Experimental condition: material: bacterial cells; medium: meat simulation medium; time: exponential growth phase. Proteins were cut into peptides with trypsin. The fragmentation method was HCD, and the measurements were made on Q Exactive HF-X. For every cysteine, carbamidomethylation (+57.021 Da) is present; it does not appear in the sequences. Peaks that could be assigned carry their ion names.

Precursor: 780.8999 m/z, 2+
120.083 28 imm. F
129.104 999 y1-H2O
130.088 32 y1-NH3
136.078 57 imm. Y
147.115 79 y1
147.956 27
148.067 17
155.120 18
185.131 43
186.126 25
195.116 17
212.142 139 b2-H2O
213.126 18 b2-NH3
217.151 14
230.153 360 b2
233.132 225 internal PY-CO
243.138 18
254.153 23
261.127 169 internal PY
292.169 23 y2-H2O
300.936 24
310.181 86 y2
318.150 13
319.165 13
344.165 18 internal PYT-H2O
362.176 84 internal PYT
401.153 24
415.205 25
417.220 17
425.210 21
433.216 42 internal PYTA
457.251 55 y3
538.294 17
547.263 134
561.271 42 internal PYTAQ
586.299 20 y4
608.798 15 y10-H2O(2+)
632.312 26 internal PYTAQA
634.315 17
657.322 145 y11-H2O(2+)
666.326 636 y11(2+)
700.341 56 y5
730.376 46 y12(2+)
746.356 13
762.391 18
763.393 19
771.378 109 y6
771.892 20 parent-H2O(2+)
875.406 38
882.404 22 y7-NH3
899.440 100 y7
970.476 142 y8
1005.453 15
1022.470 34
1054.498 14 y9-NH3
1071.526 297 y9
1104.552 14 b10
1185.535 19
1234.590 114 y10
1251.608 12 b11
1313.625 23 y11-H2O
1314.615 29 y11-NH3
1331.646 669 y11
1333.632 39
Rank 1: TKPYTAQANEFYK - firm
Mods: none
Formula: C72H105N17O22
Error: +14.9 ppm
Matched intensity: 88%
Source protein: Glycosyltransferase (CKN69_00195, A0A7Z8G679)
Organism: Carnobacterium divergens
Measured neutral mass: 1559.785 Da
Order taken from the database: none